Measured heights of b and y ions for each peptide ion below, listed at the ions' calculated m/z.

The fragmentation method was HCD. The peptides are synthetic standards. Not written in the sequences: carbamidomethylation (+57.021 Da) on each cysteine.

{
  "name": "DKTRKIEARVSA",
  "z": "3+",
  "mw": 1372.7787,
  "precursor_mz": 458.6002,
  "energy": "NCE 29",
  "moz": [177.087, 244.129, 315.190, 371.732, 373.214, 432.257, 436.253, 503.294, 515.312, 565.836, 629.373, 629.883, 632.336, 642.873, 745.420, 873.515],
  "relInt": [2, 4, 6, 18, 3, 2, 7, 12, 6, 100, 5, 3, 24, 2, 6, 2],
  "ion": ["y2+", "b2+", "b5++", "b6++", "y7++", "y4+", "b7++", "y5+", "y9++", "y10++", "b5+", "y11++", "y6+", "b11++", "y7+", "y8+"]
}

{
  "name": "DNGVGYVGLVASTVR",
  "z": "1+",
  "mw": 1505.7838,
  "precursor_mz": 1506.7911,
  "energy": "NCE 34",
  "moz": [175.119, 230.077, 274.187, 287.099, 375.235, 386.167, 443.188, 462.267, 533.304, 606.252, 632.373, 705.320, 745.457, 762.342, 802.478, 875.426, 901.547, 974.494, 1045.531, 1064.610, 1121.631, 1220.700, 1277.721, 1391.764],
  "relInt": [29, 2, 5, 6, 5, 4, 3, 8, 6, 5, 4, 3, 3, 4, 6, 6, 3, 4, 2, 3, 3, 2, 6, 100],
  "ion": ["y1+", "b2+", "y2+", "b3+", "y3+", "b4+", "b5+", "y4+", "y5+", "b6+", "y6+", "b7+", "y7+", "b8+", "y8+", "b9+", "y9+", "b10+", "b11+", "y10+", "y11+", "y12+", "y13+", "y14+"]
}

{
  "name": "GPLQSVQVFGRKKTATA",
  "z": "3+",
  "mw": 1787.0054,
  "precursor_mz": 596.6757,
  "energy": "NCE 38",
  "moz": [155.081, 191.103, 268.166, 396.224, 483.256, 490.288, 491.282, 539.822, 603.851, 619.377, 653.385, 696.902, 760.931, 775.478, 817.473, 832.500, 979.568, 1078.637, 1206.695, 1305.764, 1392.796],
  "relInt": [100, 13, 20, 6, 1, 4, 5, 5, 15, 3, 12, 34, 21, 2, 15, 11, 22, 16, 13, 3, 5],
  "ion": ["b2+", "y2+", "b3+", "b4+", "b5+", "y9++", "y5+", "y10++", "y11++", "y6+", "y12++", "y13++", "y14++", "y7+", "y15++", "y8+", "y9+", "y10+", "y11+", "y12+", "y13+"]
}

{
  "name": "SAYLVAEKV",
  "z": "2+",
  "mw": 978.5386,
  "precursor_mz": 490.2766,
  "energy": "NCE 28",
  "moz": [118.086, 159.076, 246.181, 322.140, 375.224, 411.242, 431.737, 435.224, 446.261, 534.292, 545.329, 658.413, 821.477, 862.467, 892.514],
  "relInt": [12, 39, 32, 67, 12, 12, 4, 17, 59, 5, 100, 65, 66, 6, 7],
  "ion": ["y1+", "b2+", "y2+", "b3+", "y3+", "y7++", "b8++", "b4+", "y4+", "b5+", "y5+", "y6+", "y7+", "b8+", "y8+"]
}

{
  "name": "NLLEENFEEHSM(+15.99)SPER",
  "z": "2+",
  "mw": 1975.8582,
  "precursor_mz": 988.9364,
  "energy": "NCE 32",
  "moz": [175.119, 228.134, 341.218, 401.214, 470.261, 488.246, 599.304, 632.767, 635.282, 689.788, 713.346, 722.314, 745.317, 754.310, 818.831, 859.373, 875.373, 931.915, 1117.458, 1255.559, 1264.526, 1342.591, 1378.569, 1489.626, 1507.612, 1576.658, 1636.654, 1749.738],
  "relInt": [21, 100, 63, 32, 17, 29, 9, 6, 9, 16, 8, 47, 10, 15, 14, 44, 30, 4, 37, 7, 25, 6, 30, 6, 23, 4, 27, 9],
  "ion": ["y1+", "b2+", "b3+", "y3+", "b4+", "y4+", "b5+", "y10++", "y5+", "y11++", "b6+", "y6+", "b12++", "y12++", "y13++", "y7+", "y14++", "y15++", "y9+", "b10+", "y10+", "b11+", "y11+", "b12+", "y12+", "b13+", "y13+", "y14+"]
}